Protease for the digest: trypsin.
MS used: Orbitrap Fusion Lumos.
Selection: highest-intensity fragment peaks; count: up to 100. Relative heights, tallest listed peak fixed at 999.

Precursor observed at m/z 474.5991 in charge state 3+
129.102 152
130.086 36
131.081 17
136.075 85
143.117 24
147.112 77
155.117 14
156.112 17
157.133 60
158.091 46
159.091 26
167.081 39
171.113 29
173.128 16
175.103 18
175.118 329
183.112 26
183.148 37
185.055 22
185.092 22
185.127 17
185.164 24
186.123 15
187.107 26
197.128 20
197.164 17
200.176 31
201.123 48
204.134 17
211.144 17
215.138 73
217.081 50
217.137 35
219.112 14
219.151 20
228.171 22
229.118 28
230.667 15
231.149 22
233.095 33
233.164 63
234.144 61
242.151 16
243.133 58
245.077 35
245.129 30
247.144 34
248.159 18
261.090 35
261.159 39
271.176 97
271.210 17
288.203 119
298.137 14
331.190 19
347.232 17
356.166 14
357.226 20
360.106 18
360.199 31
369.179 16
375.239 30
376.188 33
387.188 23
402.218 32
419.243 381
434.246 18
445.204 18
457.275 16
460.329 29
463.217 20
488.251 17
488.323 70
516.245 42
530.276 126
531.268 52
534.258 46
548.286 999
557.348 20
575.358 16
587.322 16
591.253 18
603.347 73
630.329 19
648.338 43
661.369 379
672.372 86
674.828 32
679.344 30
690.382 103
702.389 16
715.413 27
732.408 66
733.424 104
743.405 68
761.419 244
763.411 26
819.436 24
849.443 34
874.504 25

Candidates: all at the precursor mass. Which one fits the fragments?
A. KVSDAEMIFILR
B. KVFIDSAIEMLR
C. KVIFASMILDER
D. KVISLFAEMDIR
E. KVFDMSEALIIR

B; KVFIDSAIEMLR. The b and y ion matches total 3 for A, 15 for B, 3 for C, 3 for D and 4 for E.

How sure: 0.99
Peak annotations: 157.13 (int. AI-CO); 158.09 (y1-NH3+); 175.12 (y1+); 185.13 (int. AI); 200.18 (a2+); 201.12 (int. ID-CO); 211.14 (b2-NH3+); 215.14 (int. IE-CO); 219.15 (int. VF-CO); 228.17 (b2+); 229.12 (int. ID); 233.10 (int. EM-CO); 233.16 (int. FI-CO); 243.13 (int. IE); 247.14 (int. VF); 261.09 (int. EM); 261.16 (int. FI); 271.18 (y2-NH3+); 288.20 (y2+); 331.19 (y5++); 357.23 (b3-H2O+); 375.24 (b3+); 376.19 (int. FID); 387.19 (int. IDSA); 402.22 (y3-NH3+); 419.24 (y3+); 460.33 (a4+); 463.22 (int. FIDS); 488.32 (b4+); 530.28 (y4-H2O+); 548.29 (y4+); 575.36 (a5+); 603.35 (b5+); 661.37 (y5+); 672.37 (b6-H2O+); 690.38 (b6+); 732.41 (y6+); 733.42 (a7+); 743.41 (b7-H2O+); 761.42 (b7+); 819.44 (y7+); 874.50 (b8+)